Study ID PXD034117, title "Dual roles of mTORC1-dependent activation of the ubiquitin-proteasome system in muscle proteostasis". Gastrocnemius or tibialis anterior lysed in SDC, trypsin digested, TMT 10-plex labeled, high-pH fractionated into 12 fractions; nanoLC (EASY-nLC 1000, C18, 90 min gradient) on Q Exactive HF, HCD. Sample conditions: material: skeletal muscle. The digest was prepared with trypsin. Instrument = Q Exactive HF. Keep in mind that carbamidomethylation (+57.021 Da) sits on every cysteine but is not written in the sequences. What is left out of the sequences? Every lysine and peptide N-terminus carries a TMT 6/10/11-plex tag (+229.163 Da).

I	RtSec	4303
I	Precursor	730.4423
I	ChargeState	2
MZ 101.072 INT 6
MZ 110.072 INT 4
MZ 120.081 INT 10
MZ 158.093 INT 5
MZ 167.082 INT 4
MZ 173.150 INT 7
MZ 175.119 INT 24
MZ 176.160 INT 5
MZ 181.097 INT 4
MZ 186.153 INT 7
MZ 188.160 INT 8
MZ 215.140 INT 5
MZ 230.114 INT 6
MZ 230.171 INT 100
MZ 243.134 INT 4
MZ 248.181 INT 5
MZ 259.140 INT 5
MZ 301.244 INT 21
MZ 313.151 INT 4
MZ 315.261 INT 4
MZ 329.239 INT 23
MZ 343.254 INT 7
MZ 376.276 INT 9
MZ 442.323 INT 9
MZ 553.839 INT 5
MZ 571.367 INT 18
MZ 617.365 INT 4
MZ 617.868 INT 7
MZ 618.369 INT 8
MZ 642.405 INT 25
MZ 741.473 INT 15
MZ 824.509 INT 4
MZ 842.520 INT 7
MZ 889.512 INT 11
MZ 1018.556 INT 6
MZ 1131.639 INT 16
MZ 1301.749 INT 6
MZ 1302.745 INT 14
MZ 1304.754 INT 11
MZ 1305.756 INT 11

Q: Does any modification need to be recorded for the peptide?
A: None to report.

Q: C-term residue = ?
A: R, that is, arginine.

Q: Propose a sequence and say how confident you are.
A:
#1 VLEAVTQTLTR (confidence 99%)

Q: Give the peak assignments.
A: 101.07 (immonium Q) | 158.09 (y1-17) | 175.12 (y1) | 215.14 (int. TL) | 230.11 (int. TQ) | 230.17 (tag ion) | 243.13 (int. LE) | 259.14 (y2-17) | 301.24 (a1) | 329.24 (b1) | 442.32 (b2) | 571.37 (b3) | 642.41 (b4) | 741.47 (b5) | 824.51 (b6-18) | 842.52 (b6) | 889.51 (y8) | 1018.56 (y9) | 1131.64 (y10)